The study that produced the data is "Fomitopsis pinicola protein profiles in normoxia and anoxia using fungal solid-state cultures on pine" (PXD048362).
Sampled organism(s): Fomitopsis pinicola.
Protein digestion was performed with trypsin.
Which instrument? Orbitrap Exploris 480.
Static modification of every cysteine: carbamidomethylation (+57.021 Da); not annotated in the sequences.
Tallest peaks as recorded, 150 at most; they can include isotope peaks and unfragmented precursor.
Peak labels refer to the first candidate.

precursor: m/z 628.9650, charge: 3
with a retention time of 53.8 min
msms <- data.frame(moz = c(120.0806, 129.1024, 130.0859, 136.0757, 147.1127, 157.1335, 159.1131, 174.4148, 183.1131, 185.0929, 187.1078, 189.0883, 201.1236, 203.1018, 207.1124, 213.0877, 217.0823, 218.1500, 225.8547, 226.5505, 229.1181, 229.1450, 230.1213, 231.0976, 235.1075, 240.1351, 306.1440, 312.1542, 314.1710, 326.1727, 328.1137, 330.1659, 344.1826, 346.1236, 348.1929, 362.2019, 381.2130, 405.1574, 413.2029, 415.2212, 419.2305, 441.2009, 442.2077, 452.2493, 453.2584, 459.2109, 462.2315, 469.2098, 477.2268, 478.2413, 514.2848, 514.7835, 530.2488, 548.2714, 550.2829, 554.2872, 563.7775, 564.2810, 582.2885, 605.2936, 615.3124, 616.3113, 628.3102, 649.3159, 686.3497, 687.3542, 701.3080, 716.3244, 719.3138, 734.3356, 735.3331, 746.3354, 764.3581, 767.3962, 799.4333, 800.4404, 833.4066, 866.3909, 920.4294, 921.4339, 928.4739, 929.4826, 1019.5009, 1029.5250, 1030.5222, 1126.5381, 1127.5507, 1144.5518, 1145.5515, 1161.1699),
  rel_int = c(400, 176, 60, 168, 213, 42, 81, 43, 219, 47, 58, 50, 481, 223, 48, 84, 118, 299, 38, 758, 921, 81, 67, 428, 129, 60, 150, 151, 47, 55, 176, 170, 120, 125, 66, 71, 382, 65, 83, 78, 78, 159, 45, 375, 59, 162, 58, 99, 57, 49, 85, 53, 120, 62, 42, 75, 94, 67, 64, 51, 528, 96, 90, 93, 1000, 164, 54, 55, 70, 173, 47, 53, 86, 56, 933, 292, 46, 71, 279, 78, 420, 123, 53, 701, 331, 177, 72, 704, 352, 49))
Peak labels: y1 147.1127, y4 362.2019, y5 477.2268, y6 605.2936, y7 734.3356, y8 833.4066, y9 920.4294, y10 1019.5009, b4 462.2315, b6 719.3138, b7 866.3909, y1-H2O 129.1024, y1-NH3 130.0859, y2-NH3 187.1078, y5-H2O 459.2109, y7-H2O 716.3244, b2-H2O 240.1351, b6-H2O 701.3080, immonium F 120.0806, y7 isotope 735.3331, y9 isotope 921.4339
Top candidate: EKGFPCFVSVEQDGTGK
ID confidence: good
Alternatives: nothing close
Theoretical neutral mass: 1883.8724 Da
Explained intensity: 14%
Bond coverage: 10 of 16
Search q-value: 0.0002
From protein: Acetohydroxy-acid reductoisomerase (FOMPIDRAFT_1028183, S8G0C6)
Observed mass: 1883.873 Da
Probable co-eluting peptide: IDTELAYAYAK/2 at m/z 629.32, with y2 218.1500, b2 229.1181, b3 330.1659, y3 381.2130, y4 452.2493, y5 615.3124, y6 686.3497, y7 799.4333, y8 928.4739, y9 1029.5250, y10 1144.5518